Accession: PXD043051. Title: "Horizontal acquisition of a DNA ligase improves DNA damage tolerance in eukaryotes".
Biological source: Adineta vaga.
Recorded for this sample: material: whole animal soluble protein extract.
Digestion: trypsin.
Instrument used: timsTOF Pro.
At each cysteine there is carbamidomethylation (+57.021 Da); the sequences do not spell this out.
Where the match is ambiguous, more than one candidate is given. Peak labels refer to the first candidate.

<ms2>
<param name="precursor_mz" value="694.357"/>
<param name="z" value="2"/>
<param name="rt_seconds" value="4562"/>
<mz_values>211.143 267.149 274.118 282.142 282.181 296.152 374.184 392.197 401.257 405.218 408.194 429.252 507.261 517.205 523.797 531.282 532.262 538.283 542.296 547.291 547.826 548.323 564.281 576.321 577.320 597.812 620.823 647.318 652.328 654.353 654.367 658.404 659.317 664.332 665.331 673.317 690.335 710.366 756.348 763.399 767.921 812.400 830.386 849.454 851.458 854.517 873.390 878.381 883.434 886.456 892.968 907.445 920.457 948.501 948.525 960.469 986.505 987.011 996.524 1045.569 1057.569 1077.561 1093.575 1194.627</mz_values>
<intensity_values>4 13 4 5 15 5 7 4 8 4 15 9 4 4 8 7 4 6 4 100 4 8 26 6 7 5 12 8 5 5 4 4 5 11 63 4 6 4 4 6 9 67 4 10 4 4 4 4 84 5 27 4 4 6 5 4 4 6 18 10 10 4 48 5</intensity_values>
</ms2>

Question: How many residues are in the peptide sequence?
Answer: It has 12 residues.

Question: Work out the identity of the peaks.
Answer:
y3 +CTK 408.194
y4 +V 507.261
y5 +G 564.281
y6 +T 665.331
y7 +F 812.400
y8 +A 883.434
y9 +L 996.524
y10 +P 1093.575
y10 2+ 547.291
y11 2+ +F 620.823
b3 +FFP 392.197
b5 +LA 576.321
y6-H2O 647.318
y10-H2O 2+ 538.283
b3-H2O 374.184
a2 267.149
a5 548.323
internal PL 211.143
internal PLA 282.181
internal FTGV 405.218
internal FPLA 429.252

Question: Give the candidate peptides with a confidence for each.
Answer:
#1 FFPLAFTGVCTK, probability 0.99